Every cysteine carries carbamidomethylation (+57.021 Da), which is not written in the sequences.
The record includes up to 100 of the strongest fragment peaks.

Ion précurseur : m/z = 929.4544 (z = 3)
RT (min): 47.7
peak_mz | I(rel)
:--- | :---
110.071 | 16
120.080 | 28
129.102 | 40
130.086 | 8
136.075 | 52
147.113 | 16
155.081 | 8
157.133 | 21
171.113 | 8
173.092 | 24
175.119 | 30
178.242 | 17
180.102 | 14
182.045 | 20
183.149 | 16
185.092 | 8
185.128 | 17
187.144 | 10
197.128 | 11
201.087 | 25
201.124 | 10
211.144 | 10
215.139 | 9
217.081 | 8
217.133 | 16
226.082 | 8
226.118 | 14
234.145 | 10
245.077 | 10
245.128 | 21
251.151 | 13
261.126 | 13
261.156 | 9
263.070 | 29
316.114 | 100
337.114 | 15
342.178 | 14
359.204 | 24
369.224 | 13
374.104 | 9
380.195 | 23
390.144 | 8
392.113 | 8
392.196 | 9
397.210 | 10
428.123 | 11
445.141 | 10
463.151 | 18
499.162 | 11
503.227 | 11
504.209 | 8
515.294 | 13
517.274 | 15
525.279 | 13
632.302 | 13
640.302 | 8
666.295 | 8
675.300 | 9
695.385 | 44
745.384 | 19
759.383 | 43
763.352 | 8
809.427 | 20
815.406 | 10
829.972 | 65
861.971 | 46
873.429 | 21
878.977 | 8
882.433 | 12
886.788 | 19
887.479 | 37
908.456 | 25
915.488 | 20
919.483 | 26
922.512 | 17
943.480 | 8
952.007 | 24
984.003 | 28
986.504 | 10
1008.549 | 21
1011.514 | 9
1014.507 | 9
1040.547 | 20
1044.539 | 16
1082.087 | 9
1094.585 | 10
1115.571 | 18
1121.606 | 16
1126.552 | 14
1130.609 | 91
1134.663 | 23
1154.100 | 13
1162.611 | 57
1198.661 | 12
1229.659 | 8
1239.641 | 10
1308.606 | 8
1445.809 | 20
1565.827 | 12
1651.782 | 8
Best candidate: AEDM(+15.99)PFLEDGRPVDLVLNPM(+15.99)GVPSR, very strong
Mass error: -0.0 ppm; Matched intensity: 52%; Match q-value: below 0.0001; Source protein: DNA-directed RNA polymerase subunit beta (rpoB, A0A2D3LHQ5); Residues: 1065-1089; Organism: Prevotella intermedia; Measured neutral mass: 2785.341 Da; Stretches of unproven order: A1-E2, P5-F6, G10-D14, L15-V16, P19-M20, G21-V22, P23-S24
Peak annotations: b3 (316.114), y21-CH4SO^2+ (1130.609), y16-CH4SO^2+ (829.972), y21^2+ (1162.611), y16^2+ (861.971), y7-CH4SO (695.385), y7 (759.383), y17-CH4SO^2+ (887.479), y1 (175.119), Imm-F (120.080), y18^2+ (984.003), y17^2+ (919.483), b2 (201.087), a2 (173.092), y3 (359.204), y18-CH4SO^2+ (952.007), y11-CH4SO (1134.663), y7^2+ (380.195), y8 (873.429), y19-CH4SO^2+ (1008.549), y8-CH4SO (809.427), y19^2+ (1040.547), y14-CH4SO (1445.809), b4 (463.151), y9-CH4SO (922.512), y3-NH3 (342.178), y5 (515.294), y21-NH3^2+ (1154.100), y11 (1198.661), b4-H2O (445.141), y9 (986.504), internal-EDM(+15.99)-H2O (374.104), internal-EDM(+15.99) (392.113)

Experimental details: The origin of the sample is Prevotella intermedia ATCC 25611 = DSM 20706. The sample: strain: ATCC 25611; medium: brain-heart infusion and tryptic soy broth with hemin, vitamin K and cysteine; time: 24 h growth. Digest: trypsin. Spectra were acquired on Orbitrap Fusion Lumos.